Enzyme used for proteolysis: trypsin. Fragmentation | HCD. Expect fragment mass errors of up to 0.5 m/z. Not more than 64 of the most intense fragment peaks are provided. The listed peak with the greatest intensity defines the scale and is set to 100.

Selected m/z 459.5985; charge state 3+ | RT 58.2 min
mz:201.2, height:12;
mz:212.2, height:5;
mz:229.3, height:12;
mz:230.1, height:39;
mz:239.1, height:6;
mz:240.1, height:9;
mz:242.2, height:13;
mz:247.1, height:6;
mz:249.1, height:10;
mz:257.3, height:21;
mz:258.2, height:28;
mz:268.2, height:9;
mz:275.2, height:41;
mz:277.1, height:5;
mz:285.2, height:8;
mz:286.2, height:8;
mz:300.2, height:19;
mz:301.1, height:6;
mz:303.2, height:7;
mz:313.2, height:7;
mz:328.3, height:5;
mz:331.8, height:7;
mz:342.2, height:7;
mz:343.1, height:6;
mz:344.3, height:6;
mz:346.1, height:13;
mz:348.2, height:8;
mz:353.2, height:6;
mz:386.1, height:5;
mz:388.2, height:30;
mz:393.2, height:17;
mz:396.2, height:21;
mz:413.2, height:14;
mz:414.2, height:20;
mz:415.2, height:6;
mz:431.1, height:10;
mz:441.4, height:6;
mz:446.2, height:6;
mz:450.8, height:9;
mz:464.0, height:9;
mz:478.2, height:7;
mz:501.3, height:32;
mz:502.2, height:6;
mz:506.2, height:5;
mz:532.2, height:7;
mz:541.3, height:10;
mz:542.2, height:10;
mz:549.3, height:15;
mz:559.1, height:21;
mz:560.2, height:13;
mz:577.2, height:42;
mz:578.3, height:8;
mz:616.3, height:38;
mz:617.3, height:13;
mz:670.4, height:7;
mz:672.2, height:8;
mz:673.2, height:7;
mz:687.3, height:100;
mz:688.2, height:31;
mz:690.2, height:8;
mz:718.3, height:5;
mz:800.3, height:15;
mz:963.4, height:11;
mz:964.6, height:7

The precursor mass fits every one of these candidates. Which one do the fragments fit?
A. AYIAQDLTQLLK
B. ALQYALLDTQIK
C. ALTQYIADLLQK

It's C: ALTQYIADLLQK.

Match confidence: 99%
Ions assigned: y6 687.3, b5 577.2, y2 275.2, y5 616.3, y4 501.3, y6 13C 688.2, y3 388.2, b5-18 559.1, b4-18 396.2, b4 414.2, y7 800.3, a5 549.3, y5 13C 617.3, b6^2 346.1, y8 963.4, b5 13C 578.3, b3 286.2, b6 690.2, y8 13C 964.6, y4 13C 502.2, b4 13C 415.2